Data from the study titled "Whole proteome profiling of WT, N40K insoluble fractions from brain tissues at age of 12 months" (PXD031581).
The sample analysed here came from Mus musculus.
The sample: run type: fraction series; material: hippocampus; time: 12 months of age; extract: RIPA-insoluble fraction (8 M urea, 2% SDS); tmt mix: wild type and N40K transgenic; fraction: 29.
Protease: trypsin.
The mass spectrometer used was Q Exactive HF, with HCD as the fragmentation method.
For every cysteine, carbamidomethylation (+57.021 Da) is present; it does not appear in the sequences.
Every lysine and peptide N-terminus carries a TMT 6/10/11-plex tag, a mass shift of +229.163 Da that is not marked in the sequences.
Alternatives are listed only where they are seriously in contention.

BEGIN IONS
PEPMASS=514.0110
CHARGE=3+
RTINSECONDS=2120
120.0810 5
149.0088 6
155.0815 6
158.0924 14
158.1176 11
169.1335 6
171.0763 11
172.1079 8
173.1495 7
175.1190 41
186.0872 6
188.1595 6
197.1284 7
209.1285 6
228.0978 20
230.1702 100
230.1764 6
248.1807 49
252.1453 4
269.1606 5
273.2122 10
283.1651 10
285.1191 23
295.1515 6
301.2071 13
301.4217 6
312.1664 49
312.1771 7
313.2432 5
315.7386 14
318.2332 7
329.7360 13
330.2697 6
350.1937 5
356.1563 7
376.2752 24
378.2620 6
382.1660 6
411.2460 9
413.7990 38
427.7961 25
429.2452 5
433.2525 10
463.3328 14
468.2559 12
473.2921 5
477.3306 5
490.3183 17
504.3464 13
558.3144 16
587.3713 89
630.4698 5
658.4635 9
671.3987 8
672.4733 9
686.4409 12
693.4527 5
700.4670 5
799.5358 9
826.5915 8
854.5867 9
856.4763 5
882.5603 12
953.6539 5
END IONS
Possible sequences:
- AKPVVPNK (confidence 0.99)
Molecular formula: C63[13C]12H129N14[15N]3O16 | Explained intensity: 41% | Cleavages seen: 7 of 7 | Species: Mus musculus | Precursor neutral mass: 1539.011 Da | Stretches of unproven order: none
Fragment matches: 230.17: whole tag, 273.21: a1, 301.21: b1, 329.74: b2²⁺, 376.28: y1, 378.26: b3²⁺, 427.80: b4²⁺, 473.29: y2-NH3, 477.33: b5²⁺, 490.32: y2, 587.37: y3, 630.47: a2, 658.46: b2, 686.44: y4, 826.59: a4, 854.59: b4, 882.56: y6, 953.65: b5